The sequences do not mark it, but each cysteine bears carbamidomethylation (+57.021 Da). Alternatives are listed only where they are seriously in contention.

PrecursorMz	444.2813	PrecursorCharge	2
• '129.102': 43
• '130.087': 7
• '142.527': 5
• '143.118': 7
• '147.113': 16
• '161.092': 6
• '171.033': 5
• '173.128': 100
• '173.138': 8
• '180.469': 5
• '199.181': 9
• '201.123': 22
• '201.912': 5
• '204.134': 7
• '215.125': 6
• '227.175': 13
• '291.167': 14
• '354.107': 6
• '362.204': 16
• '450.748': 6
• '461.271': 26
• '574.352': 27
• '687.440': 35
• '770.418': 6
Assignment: SIILVASGK 99%
Chemical formula: C40H74N10O12; Monoisotopic mass: 886.5488 Da; Share of listed intensity explained: 84%; Observed mass: 886.548 Da; Order not fixed by the main ion series: S1-I2
Assigned peaks:
* 129.102 = y1-H2O+
* 130.087 = y1-NH3+
* 147.113 = y1+
* 173.128 = a2+
* 199.181 = internal II-CO
* 201.123 = b2+
* 204.134 = y2+
* 227.175 = internal II
* 291.167 = y3+
* 362.204 = y4+
* 461.271 = y5+
* 574.352 = y6+
* 687.440 = y7+

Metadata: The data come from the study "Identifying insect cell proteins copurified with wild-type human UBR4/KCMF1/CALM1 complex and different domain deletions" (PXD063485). This one is from Trichoplusia ni. Protein cleavage by trypsin. Which instrument and fragmentation? Orbitrap Exploris 480 and HCD.